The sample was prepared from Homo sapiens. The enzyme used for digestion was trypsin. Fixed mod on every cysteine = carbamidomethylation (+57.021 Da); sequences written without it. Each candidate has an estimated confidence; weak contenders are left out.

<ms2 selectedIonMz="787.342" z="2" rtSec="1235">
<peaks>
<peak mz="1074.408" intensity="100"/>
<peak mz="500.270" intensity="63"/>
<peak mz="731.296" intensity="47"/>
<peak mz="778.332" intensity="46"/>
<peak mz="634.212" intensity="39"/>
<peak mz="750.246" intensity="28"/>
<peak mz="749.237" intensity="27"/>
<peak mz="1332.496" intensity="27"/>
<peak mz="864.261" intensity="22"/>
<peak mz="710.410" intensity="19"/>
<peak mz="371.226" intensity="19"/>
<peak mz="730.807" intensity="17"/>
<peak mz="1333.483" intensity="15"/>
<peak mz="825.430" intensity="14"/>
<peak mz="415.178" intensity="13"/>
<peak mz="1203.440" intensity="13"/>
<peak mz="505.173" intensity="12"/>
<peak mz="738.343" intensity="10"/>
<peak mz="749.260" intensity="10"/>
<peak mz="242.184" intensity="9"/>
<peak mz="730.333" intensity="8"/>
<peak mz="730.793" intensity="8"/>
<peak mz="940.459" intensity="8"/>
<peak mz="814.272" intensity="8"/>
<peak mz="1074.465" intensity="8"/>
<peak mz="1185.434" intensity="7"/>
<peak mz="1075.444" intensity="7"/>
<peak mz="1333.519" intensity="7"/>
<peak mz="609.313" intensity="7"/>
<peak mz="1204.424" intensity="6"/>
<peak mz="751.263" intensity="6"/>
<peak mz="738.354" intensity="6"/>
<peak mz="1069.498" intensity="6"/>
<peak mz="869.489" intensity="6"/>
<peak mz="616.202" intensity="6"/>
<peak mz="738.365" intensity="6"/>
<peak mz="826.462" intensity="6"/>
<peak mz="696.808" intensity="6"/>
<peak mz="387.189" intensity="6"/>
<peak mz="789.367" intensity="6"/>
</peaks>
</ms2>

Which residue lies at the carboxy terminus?
Lysine (K).

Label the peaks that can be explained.
y3 = 505.173, y4 = 634.212, y5 = 749.237, y6 = 864.261, y8 = 1074.408, y9 = 1203.440, y10 = 1332.496, y11(2+) = 730.793, b2 = 242.184, b3 = 371.226, b4 = 500.270, b6 = 710.410, b7 = 825.430, b8 = 940.459, b9 = 1069.498, y4-18 = 616.202, y9-18 = 1185.434, p-98(2+) = 738.343, p-18(2+) = 778.332, int(KEE) = 387.189

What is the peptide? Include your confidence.
IKEEPLDDEY[+79.9663]DK
Confidence: 0.99

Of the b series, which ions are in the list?
b2, b3, b4, b6, b7, b8 and b9.

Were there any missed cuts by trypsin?
Cleavage was missed after K2, for a total of 1.

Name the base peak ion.
m/z 1074.408: y8, the last 8 residues (PLDDEYDK), charge 1+.